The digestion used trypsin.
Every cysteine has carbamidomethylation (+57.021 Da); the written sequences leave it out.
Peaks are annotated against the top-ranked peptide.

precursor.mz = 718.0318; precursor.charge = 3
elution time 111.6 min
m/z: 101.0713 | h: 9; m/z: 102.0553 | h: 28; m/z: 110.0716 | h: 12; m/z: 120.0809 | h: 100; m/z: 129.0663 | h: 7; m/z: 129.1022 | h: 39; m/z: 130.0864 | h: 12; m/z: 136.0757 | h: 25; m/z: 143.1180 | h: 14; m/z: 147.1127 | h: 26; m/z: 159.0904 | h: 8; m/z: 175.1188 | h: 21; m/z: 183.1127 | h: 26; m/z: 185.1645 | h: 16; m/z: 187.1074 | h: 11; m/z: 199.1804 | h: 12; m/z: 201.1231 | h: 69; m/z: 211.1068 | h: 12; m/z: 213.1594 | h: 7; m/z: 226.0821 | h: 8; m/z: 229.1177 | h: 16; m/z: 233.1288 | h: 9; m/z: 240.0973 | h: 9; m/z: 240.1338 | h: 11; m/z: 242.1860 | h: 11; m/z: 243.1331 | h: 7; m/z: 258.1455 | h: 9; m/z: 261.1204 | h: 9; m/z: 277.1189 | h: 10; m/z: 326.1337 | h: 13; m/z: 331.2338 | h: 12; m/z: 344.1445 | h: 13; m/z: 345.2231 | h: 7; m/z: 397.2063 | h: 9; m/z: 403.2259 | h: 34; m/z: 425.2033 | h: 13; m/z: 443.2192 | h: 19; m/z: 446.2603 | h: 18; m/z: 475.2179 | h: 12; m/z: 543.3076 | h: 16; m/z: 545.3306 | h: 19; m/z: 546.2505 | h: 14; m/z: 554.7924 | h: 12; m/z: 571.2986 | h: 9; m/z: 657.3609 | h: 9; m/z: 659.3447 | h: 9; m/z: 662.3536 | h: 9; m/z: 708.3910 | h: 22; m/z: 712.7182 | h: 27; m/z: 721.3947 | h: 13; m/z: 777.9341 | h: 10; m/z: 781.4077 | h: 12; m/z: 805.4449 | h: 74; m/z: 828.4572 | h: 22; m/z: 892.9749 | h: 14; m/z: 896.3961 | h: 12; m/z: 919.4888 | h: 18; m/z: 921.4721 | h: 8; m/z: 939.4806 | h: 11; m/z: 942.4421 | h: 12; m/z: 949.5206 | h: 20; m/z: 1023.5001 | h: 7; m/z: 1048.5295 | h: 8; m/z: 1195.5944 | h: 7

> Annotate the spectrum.
102.0553 is a1 | 120.0809 is immonium F | 129.1022 is y1-H2O | 130.0864 is y1-NH3 | 136.0757 is immonium Y | 147.1127 is y1 | 187.1074 is int. VS | 201.1231 is a2 | 211.1068 is b2-H2O | 229.1177 is b2 | 240.1338 is int. EK-H2O | 242.1860 is y2-H2O | 258.1455 is int. EK | 277.1189 is int. FE | 326.1337 is b3-H2O | 331.2338 is y3 | 344.1445 is b3 | 403.2259 is y7++ | 425.2033 is b4-H2O | 446.2603 is y4 | 475.2179 is int. PYVD | 545.3306 is y5 | 708.3910 is y6 | 781.4077 is b7-H2O | 805.4449 is y7 | 919.4888 is y8 | 939.4806 is b9-H2O | 1048.5295 is y9 | 1195.5944 is y10

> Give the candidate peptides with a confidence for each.
EVDVEKVSAFENPYVDAIK - 0.99